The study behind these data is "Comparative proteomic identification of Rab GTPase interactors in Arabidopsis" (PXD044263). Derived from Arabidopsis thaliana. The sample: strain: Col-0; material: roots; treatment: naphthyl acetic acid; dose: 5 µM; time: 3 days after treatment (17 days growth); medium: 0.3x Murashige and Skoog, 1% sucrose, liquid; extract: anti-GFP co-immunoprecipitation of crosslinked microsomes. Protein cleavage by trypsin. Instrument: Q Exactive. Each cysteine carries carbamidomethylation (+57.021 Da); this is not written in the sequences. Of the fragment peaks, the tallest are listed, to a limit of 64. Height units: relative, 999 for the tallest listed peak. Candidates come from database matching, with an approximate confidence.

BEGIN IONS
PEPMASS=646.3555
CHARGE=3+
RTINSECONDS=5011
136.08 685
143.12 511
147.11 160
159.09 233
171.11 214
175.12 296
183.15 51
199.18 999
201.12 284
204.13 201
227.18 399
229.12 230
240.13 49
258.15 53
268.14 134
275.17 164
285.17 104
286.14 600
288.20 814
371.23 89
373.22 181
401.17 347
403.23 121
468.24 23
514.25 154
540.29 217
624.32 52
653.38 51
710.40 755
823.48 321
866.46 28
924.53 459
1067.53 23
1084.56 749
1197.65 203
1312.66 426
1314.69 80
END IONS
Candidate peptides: {"IIIDGIDICTLGLHDLR": "99%"}
Mods: only the fixed ones; Molecular formula: C85H145N23O26S; Calculated monoisotopic mass: 1936.0452 Da; Precursor error: -0.3 ppm; Explained intensity: 77%; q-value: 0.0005; Stretches of unproven order: I3-I6
Fragment matches:
m/z 143.12: internal GI-CO
m/z 171.11: internal GI
m/z 175.12: y1
m/z 199.18: a2
m/z 201.12: internal ID-CO
m/z 227.18: b2
m/z 229.12: internal ID
m/z 286.14: internal IDG
m/z 288.20: y2
m/z 401.17: internal DGID
m/z 403.23: y3
m/z 540.29: y4
m/z 653.38: y5
m/z 710.40: y6
m/z 823.48: y7
m/z 924.53: y8
m/z 1067.53: y9-NH3
m/z 1084.56: y9
m/z 1197.65: y10
m/z 1312.66: y11